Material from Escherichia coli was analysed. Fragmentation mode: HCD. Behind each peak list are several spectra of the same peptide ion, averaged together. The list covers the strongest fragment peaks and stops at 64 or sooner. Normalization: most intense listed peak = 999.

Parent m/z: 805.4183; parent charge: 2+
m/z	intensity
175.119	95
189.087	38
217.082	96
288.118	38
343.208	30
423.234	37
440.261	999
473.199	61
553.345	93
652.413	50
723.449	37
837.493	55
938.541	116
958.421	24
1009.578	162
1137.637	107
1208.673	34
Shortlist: {"SEANAQATNAVIPPAR": "firm, 99%"}
Mods: none; Elemental formula: C67H112N22O24; Share of listed intensity explained: 100%; From protein: Uncharacterized protein YidQ (yidQ, P0ADM4); Taxon: Escherichia coli
Peaks accounted for: y4 at 440.261, y10 at 1009.578, y9 at 938.541, y11 at 1137.637, b2 at 217.082, y1 at 175.119, y5 at 553.345, b5 at 473.199, y8 at 837.493, y6 at 652.413, b3 at 288.118, a2 at 189.087, y4-NH3 at 423.234, y7 at 723.449, y12 at 1208.673, y3 at 343.208, b10 at 958.421